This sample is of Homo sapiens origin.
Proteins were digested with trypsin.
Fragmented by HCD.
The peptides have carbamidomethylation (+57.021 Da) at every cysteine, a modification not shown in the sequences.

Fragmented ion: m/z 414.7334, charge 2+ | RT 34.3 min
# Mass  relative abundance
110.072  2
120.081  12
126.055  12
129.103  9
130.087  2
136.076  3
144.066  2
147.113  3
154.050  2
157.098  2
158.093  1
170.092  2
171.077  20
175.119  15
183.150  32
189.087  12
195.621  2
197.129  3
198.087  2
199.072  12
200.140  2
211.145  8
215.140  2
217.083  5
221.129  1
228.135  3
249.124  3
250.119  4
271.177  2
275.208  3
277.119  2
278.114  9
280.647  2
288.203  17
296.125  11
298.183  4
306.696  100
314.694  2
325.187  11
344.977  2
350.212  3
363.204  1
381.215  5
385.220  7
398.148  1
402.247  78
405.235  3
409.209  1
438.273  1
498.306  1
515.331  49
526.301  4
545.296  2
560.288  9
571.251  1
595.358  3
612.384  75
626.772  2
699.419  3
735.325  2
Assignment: Q[+0.9840]SPINIR (confidence 0.99)
Modifications: deamidation on Q1; Chemical formula: C35H61N11O12; Theoretical neutral mass: 827.4501 Da; Precursor error: +2.6 ppm; Share of listed intensity explained: 77%; Backbone bonds with an ion: 6 of 6; Protein: Carbonic anhydrase 5B, mitochondrial (CA5B, Q9Y2D0); Taxon: Homo sapiens; Neutral mass: 827.452 Da; Order not fixed by the main ion series: none
Assignments:
  175.119 y1
  288.203 y2
  402.247 y3
  515.331 y4
  612.384 y5
  306.696 y5^2+
  699.419 y6
  350.212 y6^2+
  217.083 b2
  158.093 y1-NH3
  271.177 y2-NH3
  385.220 y3-NH3
  498.306 y4-NH3
  595.358 y5-NH3
  298.183 y5-NH3^2+
  199.072 b2-H2O
  296.125 b3-H2O
  409.209 b4-H2O
  189.087 a2
  183.150 int PI-CO
  200.140 int IN-CO
  211.145 int PI
  228.135 int IN
  325.187 int PIN
  438.273 int PINI